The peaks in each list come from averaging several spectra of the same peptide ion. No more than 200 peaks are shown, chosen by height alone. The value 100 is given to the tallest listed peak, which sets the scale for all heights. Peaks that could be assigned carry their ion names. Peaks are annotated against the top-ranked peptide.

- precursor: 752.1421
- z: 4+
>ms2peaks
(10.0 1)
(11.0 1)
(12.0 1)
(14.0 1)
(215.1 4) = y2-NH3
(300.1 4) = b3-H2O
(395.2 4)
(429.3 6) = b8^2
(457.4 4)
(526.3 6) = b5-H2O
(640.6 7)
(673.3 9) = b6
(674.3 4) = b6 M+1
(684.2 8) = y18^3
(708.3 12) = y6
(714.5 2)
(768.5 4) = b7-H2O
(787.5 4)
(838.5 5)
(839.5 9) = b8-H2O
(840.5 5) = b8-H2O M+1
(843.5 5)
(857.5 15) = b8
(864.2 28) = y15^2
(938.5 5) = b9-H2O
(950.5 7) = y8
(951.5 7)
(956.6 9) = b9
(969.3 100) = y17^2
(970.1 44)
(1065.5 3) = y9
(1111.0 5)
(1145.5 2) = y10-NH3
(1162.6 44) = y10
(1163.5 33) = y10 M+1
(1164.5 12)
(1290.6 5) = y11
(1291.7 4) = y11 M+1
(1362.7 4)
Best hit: TDTLLEIAVLPLDSYAKPDIEANYQGR, 90%
Mods: none; Chemical formula: C134H213N33O45; Monoisotopic mass: 3004.5393 Da; Intensity explained: 76%; Residues the ladder does not order: T1-E6, I7-A8, P11-L12, D13-A16, I20-E21, A22-R27

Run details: In terms of species, the sample is from Escherichia coli. Fragmentation mode: HCD. Low-resolution MS/MS; allow 0.5 m/z on fragment masses.